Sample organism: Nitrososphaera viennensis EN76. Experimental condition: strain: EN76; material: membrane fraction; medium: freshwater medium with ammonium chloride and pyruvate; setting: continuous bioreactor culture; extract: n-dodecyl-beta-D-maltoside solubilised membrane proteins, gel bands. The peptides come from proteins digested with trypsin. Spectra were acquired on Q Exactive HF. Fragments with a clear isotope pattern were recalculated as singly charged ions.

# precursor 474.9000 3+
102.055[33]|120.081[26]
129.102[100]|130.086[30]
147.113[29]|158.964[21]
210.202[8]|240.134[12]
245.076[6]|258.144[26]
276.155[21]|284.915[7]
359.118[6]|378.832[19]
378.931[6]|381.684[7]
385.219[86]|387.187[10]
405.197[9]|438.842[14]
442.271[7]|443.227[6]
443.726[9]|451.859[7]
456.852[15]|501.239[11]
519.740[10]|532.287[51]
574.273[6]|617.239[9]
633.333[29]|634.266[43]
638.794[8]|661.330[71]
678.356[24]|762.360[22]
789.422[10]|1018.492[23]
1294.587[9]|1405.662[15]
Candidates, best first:
1. RLDFEKNDEEK (99%)
Modified residues: none | Formula: C60H95N17O23 | Mass error: -0.4 ppm | Intensity explained: 81% | Bond coverage: 7 of 10 | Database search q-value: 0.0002 | Taxon: Nitrososphaera viennensis | Neutral mass: 1421.678 Da
What each peak is:
- Imm-E, 102.055
- Imm-F, 120.081
- y1-H2O, 129.102
- y1-NH3, 130.086
- y1, 147.113
- internal DE, 245.076
- y2-H2O, 258.144
- y2, 276.155
- internal NDE, 359.118
- y6(2+), 381.684
- b3, 385.219
- y3-H2O, 387.187
- y3, 405.197
- b7-H2O(2+), 443.227
- b7-NH3(2+), 443.726
- b8-NH3(2+), 501.239
- y8(2+), 519.740
- b4, 532.287
- b9(2+), 574.273
- y5-NH3, 617.239
- a5, 633.333
- y5, 634.266
- b10(2+), 638.794
- b5, 661.330
- y6, 762.360
- b6, 789.422
- b8, 1018.492